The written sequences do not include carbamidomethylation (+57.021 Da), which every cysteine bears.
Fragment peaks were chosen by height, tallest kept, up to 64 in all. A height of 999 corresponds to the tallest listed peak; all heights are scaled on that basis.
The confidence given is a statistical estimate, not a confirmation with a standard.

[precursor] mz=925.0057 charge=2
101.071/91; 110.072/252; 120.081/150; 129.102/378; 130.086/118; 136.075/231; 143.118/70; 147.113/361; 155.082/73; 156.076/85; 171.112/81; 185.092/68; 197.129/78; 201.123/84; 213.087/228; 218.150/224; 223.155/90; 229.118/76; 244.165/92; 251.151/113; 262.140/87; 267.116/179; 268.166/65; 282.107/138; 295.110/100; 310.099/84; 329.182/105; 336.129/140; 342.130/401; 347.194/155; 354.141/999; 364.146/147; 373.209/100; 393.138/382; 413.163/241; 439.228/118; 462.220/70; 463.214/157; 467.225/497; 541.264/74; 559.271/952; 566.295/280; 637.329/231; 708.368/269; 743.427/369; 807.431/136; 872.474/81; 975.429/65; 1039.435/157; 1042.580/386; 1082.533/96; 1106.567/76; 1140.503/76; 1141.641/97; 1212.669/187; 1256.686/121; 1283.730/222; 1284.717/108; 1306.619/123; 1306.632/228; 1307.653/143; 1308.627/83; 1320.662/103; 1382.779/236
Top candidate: TDHIVAAVGLEPSVELAK, probability 95%
Modifications: none | Elemental formula: C82H137N21O27 | Matched intensity: 52% | Bonds covered: 10 of 17 | Source protein: Apoptosis-inducing factor 1, mitochondrial (aifm1, A0A8M2BCB6) | Location: 528-545 | Taxon: Danio rerio | Observed mass: 1847.997 Da | Order taken from the database: T1-H3, G9-L10, P12-L16
Marked peaks:
101.071/91 n/a; 110.072/252 Imm-H; 120.081/150 n/a; 129.102/378 y1-H2O; 130.086/118 y1-NH3; 136.075/231 n/a; 143.118/70 int(VA-CO); 147.113/361 y1; 155.082/73 n/a; 156.076/85 n/a; 171.112/81 int(VA); 185.092/68 int(PS); 197.129/78 n/a; 201.123/84 y2-NH3; 213.087/228 n/a; 218.150/224 y2; 223.155/90 int(HI-CO); 229.118/76 int(VE); 244.165/92 n/a; 251.151/113 int(HI); 262.140/87 n/a; 267.116/179 n/a; 268.166/65 n/a; 282.107/138 n/a; 295.110/100 n/a; 310.099/84 n/a; 329.182/105 n/a; 336.129/140 b3-H2O; 342.130/401 n/a; 347.194/155 n/a; 354.141/999 b3; 364.146/147 n/a; 373.209/100 n/a; 393.138/382 n/a; 413.163/241 n/a; 439.228/118 a4; 462.220/70 n/a; 463.214/157 n/a; 467.225/497 b4; 541.264/74 n/a; 559.271/952 n/a; 566.295/280 b5; 637.329/231 b6; 708.368/269 b7; 743.427/369 y7; 807.431/136 b8; 872.474/81 y8; 975.429/65 n/a; 1039.435/157 n/a; 1042.580/386 y10; 1082.533/96 n/a; 1106.567/76 b11; 1140.503/76 n/a; 1141.641/97 y11; 1212.669/187 y12; 1256.686/121 n/a; 1283.730/222 y13; 1284.717/108 n/a; 1306.619/123 n/a; 1306.632/228 n/a; 1307.653/143 n/a; 1308.627/83 n/a; 1320.662/103 n/a; 1382.779/236 y14

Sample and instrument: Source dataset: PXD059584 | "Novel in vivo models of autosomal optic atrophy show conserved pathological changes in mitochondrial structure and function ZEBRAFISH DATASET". Sample organism: Danio rerio. Conditions of this sample: material: larval heads. Protease: trypsin. Spectra were acquired on Q Exactive. Peaks come from MaxQuant's processed lists, in which most multiply charged fragments are given as 1+.